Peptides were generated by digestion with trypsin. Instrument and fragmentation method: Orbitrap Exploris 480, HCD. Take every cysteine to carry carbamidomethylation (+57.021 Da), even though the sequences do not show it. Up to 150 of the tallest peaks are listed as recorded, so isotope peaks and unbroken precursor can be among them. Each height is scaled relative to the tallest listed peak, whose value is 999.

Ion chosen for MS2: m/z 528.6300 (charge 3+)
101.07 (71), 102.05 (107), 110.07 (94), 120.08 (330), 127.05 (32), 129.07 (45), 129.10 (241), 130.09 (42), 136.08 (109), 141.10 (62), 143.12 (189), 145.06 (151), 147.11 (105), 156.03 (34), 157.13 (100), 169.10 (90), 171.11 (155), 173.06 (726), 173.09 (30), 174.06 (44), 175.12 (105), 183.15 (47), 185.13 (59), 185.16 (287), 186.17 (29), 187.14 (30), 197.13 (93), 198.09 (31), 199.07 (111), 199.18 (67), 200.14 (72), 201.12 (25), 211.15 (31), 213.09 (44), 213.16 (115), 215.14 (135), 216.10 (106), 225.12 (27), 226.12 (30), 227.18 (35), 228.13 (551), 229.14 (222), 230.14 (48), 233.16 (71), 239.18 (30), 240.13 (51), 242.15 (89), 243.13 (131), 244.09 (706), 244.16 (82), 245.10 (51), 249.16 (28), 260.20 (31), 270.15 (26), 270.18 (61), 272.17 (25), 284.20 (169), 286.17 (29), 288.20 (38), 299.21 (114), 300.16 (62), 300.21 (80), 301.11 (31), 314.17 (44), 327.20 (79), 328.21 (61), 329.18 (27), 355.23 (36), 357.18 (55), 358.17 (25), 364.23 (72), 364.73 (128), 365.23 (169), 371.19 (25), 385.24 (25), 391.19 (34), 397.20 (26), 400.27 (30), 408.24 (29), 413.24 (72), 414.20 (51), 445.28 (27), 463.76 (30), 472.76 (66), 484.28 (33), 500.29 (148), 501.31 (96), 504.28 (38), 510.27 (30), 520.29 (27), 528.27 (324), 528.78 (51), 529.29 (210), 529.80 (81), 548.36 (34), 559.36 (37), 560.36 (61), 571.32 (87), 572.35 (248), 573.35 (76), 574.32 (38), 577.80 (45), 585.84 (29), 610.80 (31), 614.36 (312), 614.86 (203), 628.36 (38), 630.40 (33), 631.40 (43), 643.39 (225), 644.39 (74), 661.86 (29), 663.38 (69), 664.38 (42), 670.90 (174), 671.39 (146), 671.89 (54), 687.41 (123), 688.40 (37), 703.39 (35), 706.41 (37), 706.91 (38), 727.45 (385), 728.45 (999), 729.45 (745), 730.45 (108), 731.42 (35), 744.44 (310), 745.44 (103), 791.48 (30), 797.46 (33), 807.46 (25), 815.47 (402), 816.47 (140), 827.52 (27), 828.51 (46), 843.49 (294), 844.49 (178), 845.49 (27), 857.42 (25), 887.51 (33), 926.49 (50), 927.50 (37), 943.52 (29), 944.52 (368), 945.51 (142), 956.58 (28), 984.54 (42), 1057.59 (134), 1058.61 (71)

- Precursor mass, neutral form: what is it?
  Applying (m/z − 1.00728) × 3 yields 1582.868 Da.

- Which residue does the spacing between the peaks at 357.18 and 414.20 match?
  That is a gap of 57.02, so it matches glycine (G) (residue mass 57.02).

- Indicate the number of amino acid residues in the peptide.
  16 residues long.

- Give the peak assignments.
  - y1 +K, 147.11
- y2 +P, 244.16
- y3 +R, 400.27
- y4 +T, 501.31
- y5 +A, 572.35
- y6 +A, 643.39
- y7 +T, 744.44
- y8 +A, 815.47
- y8^2, 408.24
- y9 +E, 944.52
- y9^2, 472.76
- y10 +I, 1057.59
- y11^2 +I, 585.84
- y12^2 +G, 614.36
- y13^2 +L, 670.90
- y14^2 +A, 706.41
- b2 +N[Deamidated]G, 173.06
- b3 +A, 244.09
- b4 +L, 357.18
- b5 +G, 414.20
- y1-H2O, 129.10
- y1-NH3, 130.09
- y8-H2O, 797.46
- y9-H2O, 926.49
- y9-H2O^2, 463.76
- y10-H2O^2, 520.29
- b2-NH3, 156.03
- b14-H2O^2, 661.86
- a2, 145.06
- a3, 216.10
- a4, 329.18
- internal GAL, 242.15
- internal LGI, 284.20
- internal IEA, 314.17
- internal ALGI, 355.23
- internal GIIE, 413.24
- immonium E, 102.05
- b2 iso1, 174.06
- b3 iso1, 245.10
- y5 iso1, 573.35
- y12^2 iso1, 614.86
- y6 iso1, 644.39
- y13^2 iso1, 671.39
- y14^2 iso1, 706.91
- y7 iso1, 745.44
- y8 iso1, 816.47
- y9-H2O iso1, 927.50
- y9 iso1, 945.51

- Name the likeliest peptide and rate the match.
  N[Deamidated]GALGIIEATAATRPK
Conf.: 95%

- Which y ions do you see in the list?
  y1, y2, y3, y4, y5, y6, y7, y8, y9, y10, y11, y12, y13 and y14.

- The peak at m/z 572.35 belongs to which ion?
  You are looking at y5 at m/z 572.35, which corresponds to the last 5 residues (ATRPK), charge 1+.

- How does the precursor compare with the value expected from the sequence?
  The m/z should be 528.6299 in theory, so the error is +0.2 ppm.